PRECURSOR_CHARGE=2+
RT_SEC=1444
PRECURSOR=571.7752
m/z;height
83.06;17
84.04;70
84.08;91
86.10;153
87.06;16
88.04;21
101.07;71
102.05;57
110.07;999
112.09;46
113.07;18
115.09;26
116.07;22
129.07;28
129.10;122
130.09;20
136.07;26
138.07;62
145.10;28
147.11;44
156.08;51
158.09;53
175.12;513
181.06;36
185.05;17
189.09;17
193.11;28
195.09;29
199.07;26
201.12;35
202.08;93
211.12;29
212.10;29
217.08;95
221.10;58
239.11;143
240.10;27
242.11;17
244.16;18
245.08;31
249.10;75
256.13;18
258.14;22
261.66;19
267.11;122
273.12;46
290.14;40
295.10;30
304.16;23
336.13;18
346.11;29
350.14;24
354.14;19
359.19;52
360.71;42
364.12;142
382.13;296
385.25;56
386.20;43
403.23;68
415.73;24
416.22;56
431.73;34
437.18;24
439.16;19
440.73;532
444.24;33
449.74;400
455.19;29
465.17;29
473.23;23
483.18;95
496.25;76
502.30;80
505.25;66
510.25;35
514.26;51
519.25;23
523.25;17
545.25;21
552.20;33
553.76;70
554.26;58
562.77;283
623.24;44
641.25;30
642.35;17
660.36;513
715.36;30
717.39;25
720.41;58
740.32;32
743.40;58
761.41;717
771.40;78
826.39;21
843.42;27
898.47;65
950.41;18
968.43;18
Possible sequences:
1. DEHTSAVLDR | 99%
Modified residues: none
Calculated monoisotopic mass: 1141.5364 Da
Error: -0.5 ppm
Explained intensity: 76%
Bond coverage: 8 of 9
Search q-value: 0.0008
Observed mass: 1141.536 Da
Termini: one end was not made by the enzyme
Residues the ladder does not order: S5-A6
Fragment matches:
* 110.07 = imm. H
* 761.41 = y(7)
* 440.73 = y(8)-H2O^2
* 175.12 = y(1)
* 660.36 = y(6)
* 449.74 = y(8)^2
* 382.13 = b(3)
* 562.77 = p-H2O^2
* 86.10 = imm. L/I
* 239.11 = internal-HT
* 364.12 = b(3)-H2O
* 267.11 = internal-EH
* 217.08 = a(2)
* 483.18 = b(4)
* 502.30 = y(4)
* 249.10 = internal-EH-H2O
* 84.04 = imm. E-H2O
* 403.23 = y(3)
* 505.25 = y(9)-H2O^2
* 898.47 = y(8)
* 221.10 = internal-HT-H2O
* 743.40 = y(7)-H2O
* 102.05 = imm. E
* 158.09 = y(1)-NH3
* 359.19 = internal-TSAV
* 514.26 = y(9)^2
* 112.09 = imm. R-NH3
* 273.12 = y(2)-NH3
* 623.24 = b(6)-H2O
* 386.20 = y(3)-NH3
* 290.14 = y(2)
* 552.20 = b(5)-H2O
* 740.32 = b(7)
* 245.08 = b(2)
* 641.25 = b(6)
* 465.17 = b(4)-H2O
* 211.12 = internal-HT-CO
* 455.19 = a(4)
* 258.14 = internal-SAV
* 88.04 = a(1)
* 354.14 = a(3)
* 968.43 = b(9)
* 950.41 = b(9)-H2O
* 189.09 = internal-TS
* 642.35 = y(6)-H2O

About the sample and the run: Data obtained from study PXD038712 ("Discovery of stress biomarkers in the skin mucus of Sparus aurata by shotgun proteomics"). Species: Sparus aurata. Recorded for this sample: material: skin mucus; treatment: hypoxia. Proteolysis: trypsin. Data were collected on Q Exactive.